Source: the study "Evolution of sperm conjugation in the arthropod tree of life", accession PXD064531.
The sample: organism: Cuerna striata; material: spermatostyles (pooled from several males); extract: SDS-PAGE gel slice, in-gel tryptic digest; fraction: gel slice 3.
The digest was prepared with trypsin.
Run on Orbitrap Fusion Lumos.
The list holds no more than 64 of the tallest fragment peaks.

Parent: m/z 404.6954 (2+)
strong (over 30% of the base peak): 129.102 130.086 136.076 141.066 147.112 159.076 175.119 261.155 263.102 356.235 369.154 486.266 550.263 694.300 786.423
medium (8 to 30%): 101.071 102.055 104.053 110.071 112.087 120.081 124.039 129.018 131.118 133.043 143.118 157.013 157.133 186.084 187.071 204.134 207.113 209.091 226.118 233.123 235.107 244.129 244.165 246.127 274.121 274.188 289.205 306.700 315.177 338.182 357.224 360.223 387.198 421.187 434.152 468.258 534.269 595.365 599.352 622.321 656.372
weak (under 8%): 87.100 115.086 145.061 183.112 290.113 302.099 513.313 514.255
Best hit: GEDFVNK (confidence 95%)
PTMs: none
Elemental formula: C35H53N9O13
Calculated monoisotopic mass: 807.3763 Da
Precursor mass error: -0.0 ppm
Share of listed intensity explained: 29%
Cleavages seen: 5 of 6
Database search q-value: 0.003
Source protein: Malate dehydrogenase (g.17591, A0A1B6F1E5)
Precursor neutral mass: 807.376 Da
Residues whose order the peaks leave open: G1-E2
Fragment annotation: y(1) 147.11; y(2) 261.16; y(3) 360.22; y(5) 622.32; b(2) 187.07; b(3) 302.10; y(1)-H2O 129.10; y(1)-NH3 130.09; y(2)-NH3 244.13; a(2) 159.08; E immonium 102.06; F immonium 120.08